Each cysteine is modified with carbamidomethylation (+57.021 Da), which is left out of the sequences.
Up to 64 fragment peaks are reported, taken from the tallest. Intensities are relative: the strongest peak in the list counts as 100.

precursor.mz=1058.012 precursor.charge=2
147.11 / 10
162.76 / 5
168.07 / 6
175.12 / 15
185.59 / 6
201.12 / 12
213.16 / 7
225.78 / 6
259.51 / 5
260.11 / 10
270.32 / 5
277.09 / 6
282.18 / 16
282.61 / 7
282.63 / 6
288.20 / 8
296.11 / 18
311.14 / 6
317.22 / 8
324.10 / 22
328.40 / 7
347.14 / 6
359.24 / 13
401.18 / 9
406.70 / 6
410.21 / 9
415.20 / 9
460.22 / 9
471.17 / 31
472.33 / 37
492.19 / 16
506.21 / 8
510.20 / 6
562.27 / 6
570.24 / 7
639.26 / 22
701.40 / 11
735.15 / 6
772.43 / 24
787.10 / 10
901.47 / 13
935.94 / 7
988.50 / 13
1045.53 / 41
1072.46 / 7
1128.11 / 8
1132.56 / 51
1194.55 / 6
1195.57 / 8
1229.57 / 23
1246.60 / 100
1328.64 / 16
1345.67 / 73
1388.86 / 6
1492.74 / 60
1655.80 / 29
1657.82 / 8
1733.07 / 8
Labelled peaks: 175.12 (y1), 201.12 (b2), 260.11 (int VC), 282.18 (b3-H2O), 288.20 (y2), 296.11 (int CY-CO), 311.14 (int YF), 324.10 (int CY), 347.14 (int SVC), 359.24 (y3), 410.21 (int YFV), 460.22 (b4), 471.17 (int CYF), 472.33 (y4), 510.20 (int SVCY), 570.24 (int VCYF), 701.40 (y6), 772.43 (y7), 901.47 (y8), 988.50 (y9), 1045.53 (y10), 1132.56 (y11), 1229.57 (y12-NH3), 1246.60 (y12), 1328.64 (y13-NH3), 1345.67 (y13), 1492.74 (y14), 1655.80 (y15)
Proposed peptide: LSVCYFVNSGSEANDLALR (confidence 99%)
Mods: only the fixed ones | Explained intensity: 74% | Cleavages seen: 15 of 18 | Residues the ladder does not order: L1-S2, V3-C4, N14-D15

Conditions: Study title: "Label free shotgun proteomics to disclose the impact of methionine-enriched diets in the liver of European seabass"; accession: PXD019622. The material is from Dicentrarchus labrax. European seabass juveniles were fed plant-based diets with four dietary methionine levels (0.77%, 1%, 1.36% and 1.66% w/w; 1% is the reference diet) for 85 days in triplicate tanks. Liver proteomes of three fish per tank (nine per diet) were compared by label-free shotgun proteomics to assess the hepatic response to methionine supplementation. The sample: material: liver; time: 85 days of feeding. The peptides come from proteins digested with trypsin. The instrument used was Q Exactive.